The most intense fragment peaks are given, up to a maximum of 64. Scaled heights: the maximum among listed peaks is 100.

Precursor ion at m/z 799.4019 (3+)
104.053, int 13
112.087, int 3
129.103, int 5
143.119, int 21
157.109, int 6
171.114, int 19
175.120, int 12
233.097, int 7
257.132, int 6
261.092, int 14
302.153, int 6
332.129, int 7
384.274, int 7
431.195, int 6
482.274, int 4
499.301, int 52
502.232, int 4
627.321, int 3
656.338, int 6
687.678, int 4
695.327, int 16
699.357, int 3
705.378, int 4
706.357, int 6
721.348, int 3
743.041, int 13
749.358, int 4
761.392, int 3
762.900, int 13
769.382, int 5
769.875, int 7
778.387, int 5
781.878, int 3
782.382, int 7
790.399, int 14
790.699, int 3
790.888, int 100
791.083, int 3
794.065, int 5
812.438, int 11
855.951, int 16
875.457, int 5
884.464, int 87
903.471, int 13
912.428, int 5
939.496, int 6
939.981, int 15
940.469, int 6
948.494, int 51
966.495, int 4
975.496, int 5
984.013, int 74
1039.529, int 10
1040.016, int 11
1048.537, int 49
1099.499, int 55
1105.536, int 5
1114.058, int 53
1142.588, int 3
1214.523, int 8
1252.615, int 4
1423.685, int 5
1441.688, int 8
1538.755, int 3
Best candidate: no peptide assigned
Observed mass: 2395.184 Da

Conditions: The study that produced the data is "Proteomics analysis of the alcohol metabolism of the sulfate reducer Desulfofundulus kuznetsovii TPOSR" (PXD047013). Source species: Desulfofundulus sp. TPOSR. Protease: trypsin. MS2 spectra: HCD, acquired on Orbitrap Exploris 480.